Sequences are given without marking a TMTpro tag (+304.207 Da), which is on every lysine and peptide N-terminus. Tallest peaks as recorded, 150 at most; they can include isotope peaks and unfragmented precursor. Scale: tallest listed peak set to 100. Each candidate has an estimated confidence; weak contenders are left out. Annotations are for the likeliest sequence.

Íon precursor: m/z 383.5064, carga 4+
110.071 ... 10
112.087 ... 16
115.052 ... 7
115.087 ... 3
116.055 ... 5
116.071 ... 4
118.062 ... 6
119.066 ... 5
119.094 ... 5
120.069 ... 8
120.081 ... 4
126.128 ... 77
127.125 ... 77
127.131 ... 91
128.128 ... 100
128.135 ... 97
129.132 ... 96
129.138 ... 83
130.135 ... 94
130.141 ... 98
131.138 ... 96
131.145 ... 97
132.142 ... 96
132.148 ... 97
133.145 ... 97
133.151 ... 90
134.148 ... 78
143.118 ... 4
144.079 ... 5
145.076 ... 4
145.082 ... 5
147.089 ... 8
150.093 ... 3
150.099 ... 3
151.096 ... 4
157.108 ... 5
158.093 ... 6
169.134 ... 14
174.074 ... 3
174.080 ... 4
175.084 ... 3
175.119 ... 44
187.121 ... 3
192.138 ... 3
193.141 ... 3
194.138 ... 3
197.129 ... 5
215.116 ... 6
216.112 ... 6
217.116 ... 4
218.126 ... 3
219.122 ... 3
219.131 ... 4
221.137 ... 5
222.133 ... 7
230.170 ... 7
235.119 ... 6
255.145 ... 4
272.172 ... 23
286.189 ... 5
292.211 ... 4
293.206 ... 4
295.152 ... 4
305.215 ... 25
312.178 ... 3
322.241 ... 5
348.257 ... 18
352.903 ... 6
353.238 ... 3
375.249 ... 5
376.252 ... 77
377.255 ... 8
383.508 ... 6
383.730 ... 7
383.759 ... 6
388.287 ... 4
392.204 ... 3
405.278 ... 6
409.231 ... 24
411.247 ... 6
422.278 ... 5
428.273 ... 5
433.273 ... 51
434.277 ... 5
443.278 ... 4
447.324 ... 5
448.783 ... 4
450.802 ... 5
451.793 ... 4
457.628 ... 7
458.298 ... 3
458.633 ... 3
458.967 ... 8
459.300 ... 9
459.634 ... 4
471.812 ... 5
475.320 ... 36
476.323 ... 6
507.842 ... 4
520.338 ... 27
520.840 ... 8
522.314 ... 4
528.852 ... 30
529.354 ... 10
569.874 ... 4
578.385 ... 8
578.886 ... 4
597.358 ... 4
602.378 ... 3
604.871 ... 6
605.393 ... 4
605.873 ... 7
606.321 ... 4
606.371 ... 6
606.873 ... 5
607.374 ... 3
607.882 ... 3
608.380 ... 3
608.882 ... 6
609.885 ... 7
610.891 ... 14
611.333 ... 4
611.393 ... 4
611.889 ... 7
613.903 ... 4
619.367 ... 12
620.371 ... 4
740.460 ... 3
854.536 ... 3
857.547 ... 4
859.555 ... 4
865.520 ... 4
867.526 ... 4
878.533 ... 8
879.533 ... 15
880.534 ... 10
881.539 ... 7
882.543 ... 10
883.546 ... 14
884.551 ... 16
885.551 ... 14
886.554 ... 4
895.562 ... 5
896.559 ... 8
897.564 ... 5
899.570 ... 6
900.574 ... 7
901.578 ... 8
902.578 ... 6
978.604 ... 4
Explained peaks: 175.119 y_1; 272.172 y_2; 428.273 y_3; 528.852 y_6^2; 352.903 y_6^3; 578.385 y_7^2; 376.252 b_1; 475.320 b_2; 157.108 y_1-H2O; 158.093 y_1-NH3; 255.145 y_2-NH3; 411.247 y_3-NH3; 422.278 y_4-NH3^2; 471.812 y_5-NH3^2; 520.338 y_6-NH3^2; 569.874 y_7-NH3^2; 348.257 a_1; 447.324 a_2; 383.508 precursor^4; 112.087 imm(R-NH3); 305.215 tag ion; 126.128 reporter; 127.125 reporter; 127.131 reporter; 128.128 reporter; 128.135 reporter; 129.132 reporter; 129.138 reporter; 130.135 reporter; 130.141 reporter; 131.138 reporter; 131.145 reporter; 132.142 reporter; 132.148 reporter; 133.145 reporter; 133.151 reporter; 134.148 reporter; 353.238 y_6^3 isotope; 377.255 b_1 isotope; 383.759 precursor^4 isotope; 476.323 b_2 isotope; 520.840 y_6-NH3^2 isotope; 529.354 y_6^2 isotope; 578.886 y_7^2 isotope
ID: AVPVKRPR - almost certain
Mods: only the fixed ones
Chemical formula: C57[13C]14H125N17[15N]4O15
Monoisotopic mass: 1530.0015 Da
Backbone bonds with an ion: 5 of 7
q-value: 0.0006
Observed mass: 1529.996 Da

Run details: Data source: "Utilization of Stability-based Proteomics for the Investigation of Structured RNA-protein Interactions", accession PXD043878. The sample was sourced from Homo sapiens. Conditions of this sample: strain: LNCaP; material: nuclear lysate. Digestion was done with trypsin. How were the spectra acquired? On Orbitrap Exploris 480, using HCD.